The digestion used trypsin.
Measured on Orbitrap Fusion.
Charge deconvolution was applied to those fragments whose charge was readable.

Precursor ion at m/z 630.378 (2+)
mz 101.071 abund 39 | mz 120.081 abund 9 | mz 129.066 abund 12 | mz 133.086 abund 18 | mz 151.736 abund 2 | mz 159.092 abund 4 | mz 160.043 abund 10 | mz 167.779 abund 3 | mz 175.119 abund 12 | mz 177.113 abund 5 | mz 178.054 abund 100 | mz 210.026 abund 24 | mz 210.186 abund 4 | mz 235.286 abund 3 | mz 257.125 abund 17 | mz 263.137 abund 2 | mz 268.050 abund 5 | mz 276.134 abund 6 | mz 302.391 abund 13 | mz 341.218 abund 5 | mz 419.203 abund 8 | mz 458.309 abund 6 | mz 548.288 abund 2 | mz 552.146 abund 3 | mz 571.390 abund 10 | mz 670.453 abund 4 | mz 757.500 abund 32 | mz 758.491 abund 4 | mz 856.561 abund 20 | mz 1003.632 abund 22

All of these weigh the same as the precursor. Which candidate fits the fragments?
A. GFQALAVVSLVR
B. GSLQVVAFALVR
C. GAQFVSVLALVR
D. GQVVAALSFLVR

C, GAQFVSVLALVR.

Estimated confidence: very strong, 99%
Fragment assignments:
175.119	y1
458.309	y4
571.390	y5
757.500	y7
856.561	y8
1003.632	y9
129.066	b2
257.125	b3
101.071	a2
276.134	QF internal
120.081	immonium F